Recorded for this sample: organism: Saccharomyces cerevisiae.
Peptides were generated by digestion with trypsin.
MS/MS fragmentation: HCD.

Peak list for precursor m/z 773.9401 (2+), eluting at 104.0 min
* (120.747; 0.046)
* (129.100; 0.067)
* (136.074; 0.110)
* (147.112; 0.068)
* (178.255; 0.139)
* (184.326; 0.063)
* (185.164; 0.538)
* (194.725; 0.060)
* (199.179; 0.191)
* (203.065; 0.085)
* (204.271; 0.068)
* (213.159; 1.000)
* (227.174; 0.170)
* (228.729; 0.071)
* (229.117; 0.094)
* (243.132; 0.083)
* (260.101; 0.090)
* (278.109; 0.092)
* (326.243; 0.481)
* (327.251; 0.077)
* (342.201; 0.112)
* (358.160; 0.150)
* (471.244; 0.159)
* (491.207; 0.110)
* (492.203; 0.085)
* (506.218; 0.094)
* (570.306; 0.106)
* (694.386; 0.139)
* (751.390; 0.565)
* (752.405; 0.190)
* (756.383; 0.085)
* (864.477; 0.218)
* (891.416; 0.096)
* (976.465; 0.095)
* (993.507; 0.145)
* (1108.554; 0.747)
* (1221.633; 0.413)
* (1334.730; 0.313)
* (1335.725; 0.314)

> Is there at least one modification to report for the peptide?
No, none.

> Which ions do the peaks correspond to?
{"y1": 147.112, "y6": 694.386, "y7": 751.390, "y8": 864.477, "y9": 993.507, "y10": 1108.554, "y11": 1221.633, "y12": 1334.730, "b2": 213.159, "b3": 326.243, "a2": 185.164, "internal IL-CO": 199.179, "internal IL": 227.174, "internal ID": 229.117, "internal EI": 243.132, "internal LID": 342.201, "internal IDE": 358.160, "internal LIDE": 471.244, "immonium Y": 136.074, "y12 isotope": 1335.725}

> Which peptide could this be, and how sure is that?
VILIDEIGGYDVIK, probability 99%

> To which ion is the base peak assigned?
That's b2 at m/z 213.159, in other words the first 2 residues (VI), charge 1+.

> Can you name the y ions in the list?
y1, y6, y7, y8, y9, y10, y11 and y12.